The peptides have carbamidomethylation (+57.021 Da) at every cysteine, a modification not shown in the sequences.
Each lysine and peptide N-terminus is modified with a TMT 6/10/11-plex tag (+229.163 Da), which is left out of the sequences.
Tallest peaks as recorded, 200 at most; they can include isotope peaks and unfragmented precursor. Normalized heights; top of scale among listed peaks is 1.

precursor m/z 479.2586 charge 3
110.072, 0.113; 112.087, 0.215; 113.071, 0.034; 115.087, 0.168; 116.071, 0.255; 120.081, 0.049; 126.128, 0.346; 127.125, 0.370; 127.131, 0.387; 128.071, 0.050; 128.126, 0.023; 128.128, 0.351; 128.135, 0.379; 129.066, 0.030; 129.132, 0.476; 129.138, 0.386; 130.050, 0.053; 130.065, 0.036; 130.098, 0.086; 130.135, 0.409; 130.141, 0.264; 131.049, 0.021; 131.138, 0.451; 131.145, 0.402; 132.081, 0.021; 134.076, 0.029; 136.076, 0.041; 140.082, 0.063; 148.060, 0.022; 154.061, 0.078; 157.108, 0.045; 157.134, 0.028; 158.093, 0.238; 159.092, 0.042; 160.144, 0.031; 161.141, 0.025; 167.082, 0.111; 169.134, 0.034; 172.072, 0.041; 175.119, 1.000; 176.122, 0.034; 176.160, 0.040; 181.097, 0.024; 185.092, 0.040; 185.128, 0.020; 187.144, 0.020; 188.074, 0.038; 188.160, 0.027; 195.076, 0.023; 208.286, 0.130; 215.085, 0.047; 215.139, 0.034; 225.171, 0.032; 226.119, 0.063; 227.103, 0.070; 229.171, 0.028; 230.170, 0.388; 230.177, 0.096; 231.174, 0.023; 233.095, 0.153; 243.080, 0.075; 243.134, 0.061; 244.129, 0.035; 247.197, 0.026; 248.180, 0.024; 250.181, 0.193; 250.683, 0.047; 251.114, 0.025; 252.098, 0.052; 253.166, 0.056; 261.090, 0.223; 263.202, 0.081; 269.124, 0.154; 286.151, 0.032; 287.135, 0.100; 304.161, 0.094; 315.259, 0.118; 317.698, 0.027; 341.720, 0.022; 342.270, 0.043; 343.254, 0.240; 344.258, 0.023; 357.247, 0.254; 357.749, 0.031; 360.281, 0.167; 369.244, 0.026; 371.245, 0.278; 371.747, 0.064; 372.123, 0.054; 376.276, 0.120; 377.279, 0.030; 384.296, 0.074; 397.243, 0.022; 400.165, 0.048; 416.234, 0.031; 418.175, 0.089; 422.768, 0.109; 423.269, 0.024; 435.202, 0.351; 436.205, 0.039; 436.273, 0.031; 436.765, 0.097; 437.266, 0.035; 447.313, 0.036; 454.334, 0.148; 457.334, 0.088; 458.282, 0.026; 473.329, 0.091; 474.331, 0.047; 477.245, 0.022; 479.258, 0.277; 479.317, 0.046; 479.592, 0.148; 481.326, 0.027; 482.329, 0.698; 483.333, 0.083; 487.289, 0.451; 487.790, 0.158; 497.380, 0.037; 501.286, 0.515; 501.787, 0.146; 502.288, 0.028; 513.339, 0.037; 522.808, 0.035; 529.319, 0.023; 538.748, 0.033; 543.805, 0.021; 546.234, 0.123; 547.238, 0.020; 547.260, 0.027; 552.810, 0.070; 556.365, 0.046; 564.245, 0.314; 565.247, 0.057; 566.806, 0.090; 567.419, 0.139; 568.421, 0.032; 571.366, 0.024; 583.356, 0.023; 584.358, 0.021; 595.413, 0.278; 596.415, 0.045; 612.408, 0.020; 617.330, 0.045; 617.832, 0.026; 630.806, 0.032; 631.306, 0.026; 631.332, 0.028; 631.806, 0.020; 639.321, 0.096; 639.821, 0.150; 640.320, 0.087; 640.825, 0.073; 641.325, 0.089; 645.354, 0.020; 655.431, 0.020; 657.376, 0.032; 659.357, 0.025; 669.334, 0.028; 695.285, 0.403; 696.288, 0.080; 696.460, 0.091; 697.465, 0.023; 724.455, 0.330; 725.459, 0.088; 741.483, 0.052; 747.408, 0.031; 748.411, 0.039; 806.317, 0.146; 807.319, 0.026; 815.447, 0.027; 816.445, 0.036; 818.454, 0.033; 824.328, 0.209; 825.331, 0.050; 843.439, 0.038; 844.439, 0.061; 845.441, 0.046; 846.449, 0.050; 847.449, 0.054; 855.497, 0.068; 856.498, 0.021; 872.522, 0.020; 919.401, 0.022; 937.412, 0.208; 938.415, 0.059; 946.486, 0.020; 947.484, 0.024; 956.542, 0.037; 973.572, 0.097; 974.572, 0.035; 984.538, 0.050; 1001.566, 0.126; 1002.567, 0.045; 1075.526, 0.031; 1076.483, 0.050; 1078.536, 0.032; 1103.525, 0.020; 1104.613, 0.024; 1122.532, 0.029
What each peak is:
175.12: y1+ +R
304.16: y2+ +E
435.20: y3+ +M
564.25: y4+ +E
695.29: y5+ +M
824.33: y6+ +E
937.41: y7+ +L
547.26: y8++ +R
343.25: b1+ +L
250.18: b2++ +R
741.48: b4+ +LE
371.25: b4++
872.52: b5+ +M
436.77: b5++
1001.57: b6+ +E
501.29: b6++
566.81: b7++ +M
631.33: b8++ +E
157.11: y1-H2O+
158.09: y1-NH3+
286.15: y2-H2O+
287.14: y2-NH3+
418.18: y3-NH3+
546.23: y4-H2O+
806.32: y6-H2O+
919.40: y7-H2O+
1076.48: y8-NH3+
538.75: y8-NH3++
482.33: b2-NH3+
595.41: b3-NH3+
724.46: b4-NH3+
855.50: b5-NH3+
984.54: b6-NH3+
315.26: a1+
973.57: a6+
479.26: p+++
215.14: int(LE-CO)
233.10: int(EM-CO)
243.08: int(EM-H2O)
243.13: int(LE)
261.09: int(EM)
112.09: R-NH3 immonium
230.17: tag ion
126.13: reporter ion
127.13: reporter ion
127.13: reporter ion
128.13: reporter ion
128.13: reporter ion
128.14: reporter ion
129.13: reporter ion
129.14: reporter ion
130.14: reporter ion
130.14: reporter ion
131.14: reporter ion
131.15: reporter ion
176.12: y1+ M+1
231.17: tag ion M+1
250.68: b2++ M+1
344.26: b1+ M+1
371.75: b4++ M+1
436.21: y3+ M+1
437.27: b5++ M+1
479.59: p+++ M+1
483.33: b2-NH3+ M+1
501.79: b6++ M+1
502.29: b6++ M+2
547.24: y4-H2O+ M+1
565.25: y4+ M+1
596.42: b3-NH3+ M+1
696.29: y5+ M+1
725.46: b4-NH3+ M+1
807.32: y6-H2O+ M+1
825.33: y6+ M+1
856.50: b5-NH3+ M+1
938.42: y7+ M+1
974.57: a6+ M+1
1002.57: b6+ M+1
First choice: LRLEMEMER
Reliability: almost certain, 99%
PTMs: only the fixed ones | Monoisotopic mass: 1434.7526 Da | Error: +1.0 ppm | Explained intensity: 66% | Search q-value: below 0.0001 | Protein: Unconventional myosin-XVIIIa (MYO18A, Q92614) | Protein positions: 1573-1581 | Precursor neutral mass: 1434.754 Da

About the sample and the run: The sample analysed here came from Homo sapiens. Sample conditions: run type: fraction series; material: cells; fraction: 4. The protein sample was treated with trypsin for digestion. Instrument: Q Exactive HF (fragmentation by HCD).